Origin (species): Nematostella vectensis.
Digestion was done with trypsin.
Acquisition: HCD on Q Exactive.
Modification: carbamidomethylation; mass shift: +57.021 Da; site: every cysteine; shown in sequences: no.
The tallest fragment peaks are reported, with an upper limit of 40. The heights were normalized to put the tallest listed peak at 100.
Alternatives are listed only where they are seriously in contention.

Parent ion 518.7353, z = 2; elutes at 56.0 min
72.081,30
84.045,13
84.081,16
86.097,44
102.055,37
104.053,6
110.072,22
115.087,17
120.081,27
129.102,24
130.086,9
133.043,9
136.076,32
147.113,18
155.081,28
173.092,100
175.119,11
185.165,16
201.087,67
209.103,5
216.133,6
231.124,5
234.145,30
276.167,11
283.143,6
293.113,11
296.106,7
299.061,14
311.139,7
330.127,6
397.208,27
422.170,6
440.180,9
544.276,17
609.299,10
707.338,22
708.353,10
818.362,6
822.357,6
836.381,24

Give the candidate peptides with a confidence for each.
AEEYFYSK [very strong, 99%]

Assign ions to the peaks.
173.092 a2+, 201.087 b2+, 102.055 immonium E, 136.076 immonium Y, 234.145 y2+, 120.081 immonium F, 397.208 y3+, 129.102 y1-H2O+, 836.381 y6+, 707.338 y5+, 147.113 y1+, 544.276 y4+, 84.081 immonium K-NH3, 84.045 immonium E-H2O, 293.113 int. EY, 440.180 int. EYF, 130.086 y1-NH3+, 311.139 int. YF, 330.127 b3+, 216.133 y2-H2O+, 283.143 int. YF-CO, 422.170 int. EYF-H2O

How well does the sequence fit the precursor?
Error +1.1 ppm vs. calculated m/z 518.7347.

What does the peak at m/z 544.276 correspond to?
At m/z 544.276 the ion is y4+, which denotes the last 4 residues (FYSK), charge 1+.